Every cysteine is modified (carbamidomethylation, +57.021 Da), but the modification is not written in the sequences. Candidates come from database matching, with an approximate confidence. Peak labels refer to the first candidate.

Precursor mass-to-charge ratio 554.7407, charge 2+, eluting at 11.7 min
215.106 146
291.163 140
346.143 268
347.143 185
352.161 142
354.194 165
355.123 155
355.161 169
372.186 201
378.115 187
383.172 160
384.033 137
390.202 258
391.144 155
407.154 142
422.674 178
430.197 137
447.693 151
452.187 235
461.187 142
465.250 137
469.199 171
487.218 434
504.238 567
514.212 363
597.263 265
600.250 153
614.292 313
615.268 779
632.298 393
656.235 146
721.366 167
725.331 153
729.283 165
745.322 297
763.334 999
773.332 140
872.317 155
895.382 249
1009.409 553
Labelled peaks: y3+ 390.202, y4+ 504.238, y5+ 632.298, y6+ 763.334, y7++ 447.693, y8+ 1009.409, b2+ 215.106, b3+ 346.143, y3-H2O+ 372.186, y4-NH3+ 487.218, y5-H2O+ 614.292, y5-NH3+ 615.268, y6-H2O+ 745.322, DMM internal 378.115, MMQ internal 391.144
Plausible peptides:
1) VDMMQNENK | 99%

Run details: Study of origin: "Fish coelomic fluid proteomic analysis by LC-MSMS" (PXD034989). The protein sample was treated with trypsin for digestion. Which instrument? timsTOF Pro.